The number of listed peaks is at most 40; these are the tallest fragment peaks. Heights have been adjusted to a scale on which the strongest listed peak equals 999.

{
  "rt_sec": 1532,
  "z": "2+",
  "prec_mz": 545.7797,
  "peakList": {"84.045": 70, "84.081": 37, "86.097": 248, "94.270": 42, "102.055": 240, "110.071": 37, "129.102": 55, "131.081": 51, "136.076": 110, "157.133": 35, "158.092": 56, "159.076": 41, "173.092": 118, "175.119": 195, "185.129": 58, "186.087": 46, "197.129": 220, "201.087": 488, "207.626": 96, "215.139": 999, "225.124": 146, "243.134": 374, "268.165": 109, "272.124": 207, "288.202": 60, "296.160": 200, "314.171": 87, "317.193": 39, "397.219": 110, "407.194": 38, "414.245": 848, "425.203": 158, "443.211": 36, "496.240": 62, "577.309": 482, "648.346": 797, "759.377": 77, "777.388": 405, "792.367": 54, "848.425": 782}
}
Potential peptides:
#1 ELAEAYPAAR - 99%
Modified residues: none
Elemental formula: C48H75N13O16
Matched intensity: 89%
Bonds covered: 7 of 9
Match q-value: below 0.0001
Organism: Paracoccus denitrificans
Assigned peaks:
ion	m/z
imm. E-H2O	84.045
imm. L/I	86.097
a1	102.055
imm. Y	136.076
int(LA-CO)	157.133
y1-NH3	158.092
int(AE-CO)	173.092
y1	175.119
int(LA)	185.129
int(AE)	201.087
a2	215.139
b2-H2O	225.124
b2	243.134
int(AEA)	272.124
b3-H2O	296.160
b3	314.171
y3	317.193
y4-NH3	397.219
y4	414.245
b4-H2O	425.203
b4	443.211
b5-H2O	496.240
y5	577.309
y6	648.346
y7-H2O	759.377
y7	777.388
y8	848.425

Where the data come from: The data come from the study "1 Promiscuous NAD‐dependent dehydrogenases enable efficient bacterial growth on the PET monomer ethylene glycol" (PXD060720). The sample analysed here came from Paracoccus denitrificans SD1. Experimental condition: material: cells. Proteolysis was carried out with trypsin. The measurements used Orbitrap Exploris 480 as the mass spectrometer and HCD for fragmentation.